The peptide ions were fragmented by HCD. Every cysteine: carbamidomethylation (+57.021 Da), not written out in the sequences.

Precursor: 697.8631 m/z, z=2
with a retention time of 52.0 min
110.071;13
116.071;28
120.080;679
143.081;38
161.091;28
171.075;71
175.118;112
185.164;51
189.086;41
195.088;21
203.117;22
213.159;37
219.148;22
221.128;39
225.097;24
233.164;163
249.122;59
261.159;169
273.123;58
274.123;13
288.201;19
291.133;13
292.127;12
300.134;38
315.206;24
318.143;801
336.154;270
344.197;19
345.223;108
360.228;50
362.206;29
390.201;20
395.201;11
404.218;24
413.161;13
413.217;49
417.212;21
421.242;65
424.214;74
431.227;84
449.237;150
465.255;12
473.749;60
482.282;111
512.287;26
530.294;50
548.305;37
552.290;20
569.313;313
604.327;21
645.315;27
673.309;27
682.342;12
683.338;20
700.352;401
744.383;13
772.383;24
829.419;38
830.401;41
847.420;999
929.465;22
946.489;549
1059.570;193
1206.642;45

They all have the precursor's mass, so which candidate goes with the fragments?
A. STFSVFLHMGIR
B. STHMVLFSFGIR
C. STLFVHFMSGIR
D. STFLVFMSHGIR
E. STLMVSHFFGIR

D
The b and y ions that match come to 8 for A, 5 for B, 11 for C, 17 for D and 5 for E.

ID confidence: very high, 99%
Peak assignments:
- 175.118: y1
- 288.201: y2
- 345.223: y3
- 482.282: y4
- 569.313: y5
- 700.352: y6
- 847.420: y7
- 424.214: y7²⁺
- 946.489: y8
- 473.749: y8²⁺
- 1059.570: y9
- 530.294: y9²⁺
- 1206.642: y10
- 189.086: b2
- 336.154: b3
- 449.237: b4
- 548.305: b5
- 465.255: y4-NH3
- 552.290: y5-NH3
- 682.342: y6-H2O
- 830.401: y7-NH3
- 929.465: y8-NH3
- 171.075: b2-H2O
- 318.143: b3-H2O
- 431.227: b4-H2O
- 161.091: a2
- 421.242: a4
- 185.164: int LV-CO
- 195.088: int HG
- 213.159: int LV
- 221.128: int TF-CO
- 225.097: int SH
- 233.164: int FL-CO
- 249.122: int TF
- 261.159: int FL
- 344.197: int TFL-H2O
- 360.228: int FLV
- 362.206: int TFL
- 395.201: int SHGI
- 413.161: int MSHG
- 110.071: imm(H)
- 120.080: imm(F)